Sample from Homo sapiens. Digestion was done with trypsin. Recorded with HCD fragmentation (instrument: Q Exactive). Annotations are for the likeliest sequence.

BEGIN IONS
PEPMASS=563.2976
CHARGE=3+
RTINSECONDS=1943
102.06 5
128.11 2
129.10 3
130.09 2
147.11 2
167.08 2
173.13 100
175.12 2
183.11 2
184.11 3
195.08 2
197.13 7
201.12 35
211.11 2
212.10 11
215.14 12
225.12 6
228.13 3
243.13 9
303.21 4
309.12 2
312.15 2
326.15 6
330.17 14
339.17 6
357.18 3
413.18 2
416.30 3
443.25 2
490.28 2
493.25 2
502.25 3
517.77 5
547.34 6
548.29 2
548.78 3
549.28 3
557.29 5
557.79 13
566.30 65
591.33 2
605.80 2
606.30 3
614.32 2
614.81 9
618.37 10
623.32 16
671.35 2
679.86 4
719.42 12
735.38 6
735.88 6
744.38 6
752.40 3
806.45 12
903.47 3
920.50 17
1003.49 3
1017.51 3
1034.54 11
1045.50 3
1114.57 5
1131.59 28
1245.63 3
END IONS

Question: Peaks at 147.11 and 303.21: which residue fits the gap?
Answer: It works out to 156.10, which fits arginine (R) (residue mass 156.10).

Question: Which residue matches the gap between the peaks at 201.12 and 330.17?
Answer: Measured gap 129.05 versus residue mass 129.04: a match to glutamate (E).

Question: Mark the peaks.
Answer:
| m/z | ion |
|---|---|
| 147.11 | y1 |
| 303.21 | y2 |
| 416.30 | y3 |
| 547.34 | y4 |
| 618.37 | y5 |
| 719.42 | y6 |
| 806.45 | y7 |
| 920.50 | y8 |
| 1034.54 | y9 |
| 517.77 | y9++ |
| 1131.59 | y10 |
| 566.30 | y10++ |
| 1245.63 | y11 |
| 623.32 | y11++ |
| 679.86 | y12++ |
| 744.38 | y13++ |
| 201.12 | b2 |
| 330.17 | b3 |
| 443.25 | b4 |
| 557.29 | b5 |
| 129.10 | y1-H2O |
| 130.09 | y1-NH3 |
| 903.47 | y8-NH3 |
| 1017.51 | y9-NH3 |
| 1114.57 | y10-NH3 |
| 557.79 | y10-NH3++ |
| 614.32 | y11-H2O++ |
| 614.81 | y11-NH3++ |
| 671.35 | y12-NH3++ |
| 735.38 | y13-H2O++ |
| 735.88 | y13-NH3++ |
| 183.11 | b2-H2O |
| 312.15 | b3-H2O |
| 173.13 | a2 |
| 184.11 | int. NP-CO |
| 212.10 | int. NP |
| 215.14 | int. LE-CO |
| 225.12 | int. LE-H2O |
| 228.13 | int. LN |
| 243.13 | int. LE |
| 326.15 | int. NPN |
| 339.17 | int. ELN-H2O |
| 357.18 | int. ELN |
| 413.18 | int. PNNS |
| 102.06 | imm E |

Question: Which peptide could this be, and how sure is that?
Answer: {"SLELNPNNSTAMLRK": "99%"}

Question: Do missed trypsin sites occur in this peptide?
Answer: 1 (after R14).

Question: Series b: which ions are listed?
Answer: b2, b3, b4 and b5.

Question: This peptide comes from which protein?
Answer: Protein SGT1 homolog (SUGT1, Q9Y2Z0), residues 71 to 85.

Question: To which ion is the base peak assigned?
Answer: m/z 173.13 = a2; the first 2 residues (SL), charge 1+, minus CO.